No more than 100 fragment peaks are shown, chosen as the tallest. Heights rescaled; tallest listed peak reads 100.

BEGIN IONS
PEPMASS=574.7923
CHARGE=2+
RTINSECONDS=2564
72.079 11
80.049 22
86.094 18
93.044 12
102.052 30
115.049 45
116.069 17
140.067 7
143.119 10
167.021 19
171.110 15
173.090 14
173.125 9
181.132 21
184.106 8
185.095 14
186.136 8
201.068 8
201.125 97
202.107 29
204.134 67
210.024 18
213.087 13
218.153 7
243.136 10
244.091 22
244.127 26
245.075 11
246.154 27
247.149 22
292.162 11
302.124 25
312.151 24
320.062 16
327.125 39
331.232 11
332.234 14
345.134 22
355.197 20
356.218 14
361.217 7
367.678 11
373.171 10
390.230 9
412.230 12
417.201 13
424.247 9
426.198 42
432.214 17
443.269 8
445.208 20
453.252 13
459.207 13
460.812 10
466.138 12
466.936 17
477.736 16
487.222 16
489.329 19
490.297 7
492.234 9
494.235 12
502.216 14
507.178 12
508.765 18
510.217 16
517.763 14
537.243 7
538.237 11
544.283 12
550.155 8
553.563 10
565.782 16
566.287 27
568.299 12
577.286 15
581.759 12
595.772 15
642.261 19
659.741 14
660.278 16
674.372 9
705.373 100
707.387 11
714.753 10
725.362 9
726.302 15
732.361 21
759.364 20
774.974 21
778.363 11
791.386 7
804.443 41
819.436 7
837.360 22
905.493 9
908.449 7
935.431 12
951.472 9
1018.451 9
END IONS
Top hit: (carb)-AETVSEVSVGK, very likely
Precursor error: -1.8 ppm
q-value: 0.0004
Protein match: Poly(3-hydroxyalkanoate) polymerase subunit PhaC (phaC, I3R9Z4)
Protein's organism: Haloferax mediterranei
Peak identities:
immonium V 72.079
b1 115.049
y2 204.134
b2 244.091
internal SVG 244.127
b3-H2O 327.125
b3 345.134
y4 390.230
b4-H2O 426.198
y9++ 453.252
y10-H2O++ 508.765
y10++ 517.763
parent-H2O++ 565.782
parent-NH3++ 566.287
b6-H2O 642.261
b6 660.278
y7 705.373
b7 759.364
y8 804.443
y9 905.493

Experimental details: The sample comes from Haloferax mediterranei ATCC 33500. Experimental condition: strain: R-4 (ATCC 33500); material: membrane fraction (detergent micelles); genotype: wild type; treatment: anaerobic with 50 mM nitrate (denitrifying); time: 6 days anaerobic incubation; medium: 20% salt water with 0.5% yeast extract; extract: Triton X-100 solubilised membrane proteins; method: reversed-phase peptide LC, positive ESI QTOF, Auto MS/MS. Digestion was done with trypsin. Fragment ions were generated by CID.